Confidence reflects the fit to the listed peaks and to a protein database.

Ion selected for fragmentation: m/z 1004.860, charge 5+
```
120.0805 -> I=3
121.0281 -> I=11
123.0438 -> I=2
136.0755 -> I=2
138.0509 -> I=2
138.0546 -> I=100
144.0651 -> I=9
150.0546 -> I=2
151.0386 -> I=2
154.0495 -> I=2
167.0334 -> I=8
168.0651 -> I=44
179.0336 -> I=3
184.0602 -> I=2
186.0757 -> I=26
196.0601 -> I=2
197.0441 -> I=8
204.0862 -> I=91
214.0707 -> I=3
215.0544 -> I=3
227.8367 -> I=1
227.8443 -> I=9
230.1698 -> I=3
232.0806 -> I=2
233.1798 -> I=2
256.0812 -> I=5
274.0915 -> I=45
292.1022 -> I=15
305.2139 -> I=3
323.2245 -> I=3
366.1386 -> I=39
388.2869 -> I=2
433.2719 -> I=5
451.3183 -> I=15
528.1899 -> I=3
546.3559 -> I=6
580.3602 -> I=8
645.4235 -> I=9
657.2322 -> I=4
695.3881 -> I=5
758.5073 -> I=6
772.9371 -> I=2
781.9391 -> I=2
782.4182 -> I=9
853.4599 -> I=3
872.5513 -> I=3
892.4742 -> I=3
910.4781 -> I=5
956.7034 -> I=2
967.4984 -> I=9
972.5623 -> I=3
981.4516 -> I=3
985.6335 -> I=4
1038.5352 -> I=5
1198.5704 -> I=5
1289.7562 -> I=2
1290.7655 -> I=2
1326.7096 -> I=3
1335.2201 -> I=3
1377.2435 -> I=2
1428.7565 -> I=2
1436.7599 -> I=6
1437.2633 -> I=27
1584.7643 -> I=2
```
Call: (+304.21)-QLVLNLTGNTLC(+57.02)AGGASDEK(+304.21) with an N-glycan of about 2351 Da, composition not settled
Conf.: 90%
Runners-up: nothing close
Measured neutral mass: 5019.264 Da
Fragment ions: 451.3183 (y1 +K(+304.21)), 580.3602 (y2 +E), 695.3881 (y3 +D), 782.4182 (y4 +S), 853.4599 (y5 +A), 910.4781 (y6 +G), 967.4984 (y7 +G), 1038.5352 (y8 +A), 1198.5704 (y9 +C(+57.02)), 433.2719 (b1 +(+304.21)-Q), 546.3559 (b2 +L), 645.4235 (b3 +V), 758.5073 (b4 +L), 872.5513 (b5 +N), 985.6335 (b6 +L), 892.4742 (y6-H2O), 138.0546 (ox HexNAc fragment), 144.0651 (ox HexNAc fragment), 168.0651 (ox HexNAc-2H2O), 186.0757 (ox HexNAc-H2O), 204.0862 (ox HexNAc), 366.1386 (ox HexHexNAc), 528.1899 (ox Hex2HexNAc), 1335.2201 (Y0 2+), 1436.7599 (Y1 2+), 305.2139 (cleaved tag)

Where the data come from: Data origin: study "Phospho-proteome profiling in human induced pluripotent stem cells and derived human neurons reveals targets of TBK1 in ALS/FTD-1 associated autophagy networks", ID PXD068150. The sample is from Homo sapiens. Sample details: method: TMTpro 18-plex, Orbitrap HCD MS2. Enzyme: trypsin. Fragmentation by HCD.